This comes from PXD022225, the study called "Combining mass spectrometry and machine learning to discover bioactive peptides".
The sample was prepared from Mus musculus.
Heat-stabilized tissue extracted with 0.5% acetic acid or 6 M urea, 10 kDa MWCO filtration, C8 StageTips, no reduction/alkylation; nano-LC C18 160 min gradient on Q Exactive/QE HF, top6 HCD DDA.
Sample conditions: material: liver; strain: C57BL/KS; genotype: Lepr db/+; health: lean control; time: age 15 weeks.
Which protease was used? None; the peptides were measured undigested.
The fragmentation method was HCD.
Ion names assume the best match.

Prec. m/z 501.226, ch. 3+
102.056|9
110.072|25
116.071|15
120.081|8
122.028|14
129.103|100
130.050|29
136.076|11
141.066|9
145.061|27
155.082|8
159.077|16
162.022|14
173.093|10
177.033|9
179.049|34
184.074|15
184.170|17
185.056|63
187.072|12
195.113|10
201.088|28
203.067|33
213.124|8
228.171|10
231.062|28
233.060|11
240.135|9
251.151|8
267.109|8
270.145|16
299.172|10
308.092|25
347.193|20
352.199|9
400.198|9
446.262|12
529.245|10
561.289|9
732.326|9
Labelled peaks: a2+ = 203.067, b2+ = 231.062, y2-H2O+ = 201.088, imm H = 110.072, y3+ = 347.193, y4+ = 446.262, y9++ = 529.245, imm E = 102.056, y5+ = 561.289, internal TLH = 352.199
Proposed peptide: DDTLHETEDVKEA (prob. 0.90)
PTMs: none
Monoisotopic mass: 1500.6580 Da
Share of listed intensity explained: 25%
Cleavages seen: 5 of 12
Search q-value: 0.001
Source protein: Cytochrome b-c1 complex subunit 7 (Uqcrb, Q9D855)